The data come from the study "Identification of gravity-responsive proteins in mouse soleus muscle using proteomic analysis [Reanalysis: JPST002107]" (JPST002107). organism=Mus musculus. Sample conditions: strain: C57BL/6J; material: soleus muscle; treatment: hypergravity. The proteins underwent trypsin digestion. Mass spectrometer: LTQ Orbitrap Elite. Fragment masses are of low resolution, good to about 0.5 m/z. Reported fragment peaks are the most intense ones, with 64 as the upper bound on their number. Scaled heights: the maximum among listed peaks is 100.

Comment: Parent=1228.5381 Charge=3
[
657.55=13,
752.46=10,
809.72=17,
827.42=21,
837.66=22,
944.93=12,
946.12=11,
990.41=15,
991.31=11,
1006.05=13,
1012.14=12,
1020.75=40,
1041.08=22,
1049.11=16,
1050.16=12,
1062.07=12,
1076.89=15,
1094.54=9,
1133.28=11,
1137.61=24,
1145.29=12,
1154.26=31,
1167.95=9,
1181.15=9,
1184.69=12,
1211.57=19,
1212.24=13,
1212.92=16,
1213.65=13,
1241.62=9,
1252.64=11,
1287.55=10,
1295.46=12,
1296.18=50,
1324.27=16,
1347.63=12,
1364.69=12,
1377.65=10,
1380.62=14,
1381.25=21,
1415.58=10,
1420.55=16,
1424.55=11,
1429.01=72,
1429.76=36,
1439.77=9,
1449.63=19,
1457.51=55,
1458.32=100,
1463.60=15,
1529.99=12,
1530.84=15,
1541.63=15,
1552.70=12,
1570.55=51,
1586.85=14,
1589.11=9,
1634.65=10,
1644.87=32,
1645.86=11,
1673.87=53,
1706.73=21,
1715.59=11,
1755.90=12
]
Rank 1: GSQGSQGPAGPP(ox)GP(ox)P(ox)GPP(ox)GPP(ox)GVSGGGYDFGFEGDFYR (55%); else GSQGSQGPAGPP(ox)GPP(ox)GP(ox)P(ox)GPP(ox)GVSGGGYDFGFEGDFYR (5%); else something unlisted (40%)
The site of the modification is ambiguous.
Ions assigned for the leading candidate: {"657.55": "y5", "990.41": "y8 +GFE", "1137.61": "y9 +F", "1252.64": "y10 +D", "1415.58": "y11 +Y", "1586.85": "y14 +GGG", "837.66": "y15++ +S", "1020.75": "y19++", "1049.11": "y20++ +G", "1154.26": "y22++ +PP(ox)", "1324.27": "y26++", "1380.62": "y27++ +P(ox)", "1429.01": "y28++ +P", "1457.51": "y29++ +G", "1570.55": "y32++ +GPA", "1634.65": "y33++ +Q", "1706.73": "y35++ +GS", "827.42": "b10", "1094.54": "b13 +PP(ox)G", "1377.65": "b16 +P(ox)P(ox)G", "1644.87": "b19 +PP(ox)G", "1006.05": "b23++", "1347.63": "b30++", "752.46": "b9-H2O", "1673.87": "y15 or b36++", "991.31": "y8 isotope", "1645.86": "b19 isotope"}